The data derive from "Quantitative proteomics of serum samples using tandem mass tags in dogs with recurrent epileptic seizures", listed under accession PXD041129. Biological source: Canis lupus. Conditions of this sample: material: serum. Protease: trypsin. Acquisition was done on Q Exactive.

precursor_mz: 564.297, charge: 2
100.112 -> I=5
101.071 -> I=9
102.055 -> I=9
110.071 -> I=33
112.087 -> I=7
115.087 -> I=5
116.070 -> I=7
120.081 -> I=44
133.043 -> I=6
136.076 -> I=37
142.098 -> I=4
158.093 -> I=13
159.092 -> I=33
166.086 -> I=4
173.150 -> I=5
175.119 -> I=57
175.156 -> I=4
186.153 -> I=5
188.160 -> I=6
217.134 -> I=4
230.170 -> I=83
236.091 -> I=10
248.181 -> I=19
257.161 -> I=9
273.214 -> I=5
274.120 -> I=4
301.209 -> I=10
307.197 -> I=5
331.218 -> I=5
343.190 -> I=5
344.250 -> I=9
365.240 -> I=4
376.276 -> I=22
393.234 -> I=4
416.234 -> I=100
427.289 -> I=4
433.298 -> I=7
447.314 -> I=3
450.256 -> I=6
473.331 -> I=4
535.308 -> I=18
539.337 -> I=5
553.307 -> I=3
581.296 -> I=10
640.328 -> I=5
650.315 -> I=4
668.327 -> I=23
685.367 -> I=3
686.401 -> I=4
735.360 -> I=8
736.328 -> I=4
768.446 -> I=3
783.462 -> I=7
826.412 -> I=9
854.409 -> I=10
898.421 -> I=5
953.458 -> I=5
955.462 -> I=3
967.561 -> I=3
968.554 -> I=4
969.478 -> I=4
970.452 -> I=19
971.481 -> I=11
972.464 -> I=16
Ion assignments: y1 +R at 175.119; y6 at 735.360; b1 +(tmt)-Y at 393.234; b2 +G at 450.256; b3 +M at 581.296; b4 +S at 668.327; b5 +W at 854.409; y1-NH3 at 158.093; y2-NH3 at 257.161; b4-H2O at 650.315; a1 at 365.240; a4 at 640.328; a5 at 826.412; imm(R-NH3) at 112.087; imm(Y) at 136.076; imm(W) at 159.092; tag ion at 230.170
Peptide call: (tmt)-YGMSWVR
Certainty: 0.99
Monoisotopic mass: 1126.5796 Da
Bonds covered: 6 of 6